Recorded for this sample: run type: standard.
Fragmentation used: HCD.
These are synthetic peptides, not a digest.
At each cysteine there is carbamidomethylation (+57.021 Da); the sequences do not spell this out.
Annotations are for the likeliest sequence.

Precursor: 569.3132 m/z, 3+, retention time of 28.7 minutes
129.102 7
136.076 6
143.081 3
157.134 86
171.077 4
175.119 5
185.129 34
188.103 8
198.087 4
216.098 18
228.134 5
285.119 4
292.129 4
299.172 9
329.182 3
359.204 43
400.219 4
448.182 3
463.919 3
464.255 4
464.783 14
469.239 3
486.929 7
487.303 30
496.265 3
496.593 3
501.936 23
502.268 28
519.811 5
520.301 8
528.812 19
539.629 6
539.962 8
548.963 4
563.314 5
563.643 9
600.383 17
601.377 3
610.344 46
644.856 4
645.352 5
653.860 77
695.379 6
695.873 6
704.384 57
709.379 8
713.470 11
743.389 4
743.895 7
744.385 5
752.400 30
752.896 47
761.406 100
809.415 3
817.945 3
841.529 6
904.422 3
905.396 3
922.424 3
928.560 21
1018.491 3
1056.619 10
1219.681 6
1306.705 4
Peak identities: y1 +R (175.119); y3 +PS (359.204); y4 +K (487.303); y5 +I (600.383); y6 +L (713.470); y7 +Q (841.529); y8 +S (928.560); y8++ (464.783); y9 +Q (1056.619); y9++ (528.812); y10 +Y (1219.681); y10++ (610.344); y11 +S (1306.705); y11++ (653.860); y12++ +T (704.384); y13++ +N (761.406); y14++ +L (817.945); b2 +AL (185.129); b3 +N (299.172); b4 +T (400.219); y9-H2O++ (519.811); y9-NH3++ (520.301); y11-H2O++ (644.856); y11-NH3++ (645.352); y12-H2O++ (695.379); y12-NH3++ (695.873); y13-H2O++ (752.400); y13-NH3++ (752.896); b5-H2O (469.239); a2 (157.134); precursor-H2O+++ (563.314); precursor-NH3+++ (563.643); internal NT-CO (188.103); internal NT-H2O (198.087); internal NT (216.098); internal LN (228.134); internal YQ (292.129); internal LNT (329.182); imm. Y (136.076)
Best match: ALNTSYQSQLIKPSR, 0.99
Modifications: none; Elemental formula: C74H124N22O24; Calculated monoisotopic mass: 1704.9159 Da